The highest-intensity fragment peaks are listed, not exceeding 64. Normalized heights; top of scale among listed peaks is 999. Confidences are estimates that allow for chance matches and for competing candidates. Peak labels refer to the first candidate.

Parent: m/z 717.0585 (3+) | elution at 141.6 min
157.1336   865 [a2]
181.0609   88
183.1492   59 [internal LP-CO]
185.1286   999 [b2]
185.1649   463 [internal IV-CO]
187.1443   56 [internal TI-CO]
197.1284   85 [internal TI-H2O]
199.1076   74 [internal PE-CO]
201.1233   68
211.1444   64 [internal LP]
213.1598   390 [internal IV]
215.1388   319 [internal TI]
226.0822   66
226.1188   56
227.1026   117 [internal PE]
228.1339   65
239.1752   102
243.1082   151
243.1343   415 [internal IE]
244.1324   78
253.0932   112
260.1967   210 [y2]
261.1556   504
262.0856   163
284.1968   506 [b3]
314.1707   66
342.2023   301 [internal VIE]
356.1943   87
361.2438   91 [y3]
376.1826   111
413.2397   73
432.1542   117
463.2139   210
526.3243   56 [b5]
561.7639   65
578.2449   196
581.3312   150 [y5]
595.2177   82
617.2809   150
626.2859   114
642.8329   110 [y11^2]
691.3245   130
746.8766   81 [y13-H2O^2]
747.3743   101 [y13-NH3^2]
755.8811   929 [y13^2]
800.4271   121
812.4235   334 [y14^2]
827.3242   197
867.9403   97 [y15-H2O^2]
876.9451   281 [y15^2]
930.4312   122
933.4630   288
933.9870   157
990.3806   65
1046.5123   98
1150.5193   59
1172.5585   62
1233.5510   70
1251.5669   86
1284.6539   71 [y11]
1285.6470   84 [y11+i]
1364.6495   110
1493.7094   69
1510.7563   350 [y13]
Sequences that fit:
  AIVIELPEGEVRFDGYTIK (prob. 99%)
PTMs: none | Theoretical neutral mass: 2148.1467 Da | Mass error: +3.3 ppm | Matched intensity: 64% | Bond coverage: 9 of 18 | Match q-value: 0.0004 | Protein: Vitellogenin-2 (vit-2, P05690) | Residues: 1406-1424 | Neutral mass: 2148.154 Da | Peptide ends: one end was not made by the enzyme | Order taken from the database: A1-I2, P7-E8, G9-D14, G15-Y16, I18-K19

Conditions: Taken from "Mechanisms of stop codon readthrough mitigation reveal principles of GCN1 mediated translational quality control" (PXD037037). Organisms in this study: Caenorhabditis elegans and Homo sapiens. Proteolysis: trypsin. The instrument was Q Exactive HF, and the fragmentation method was HCD.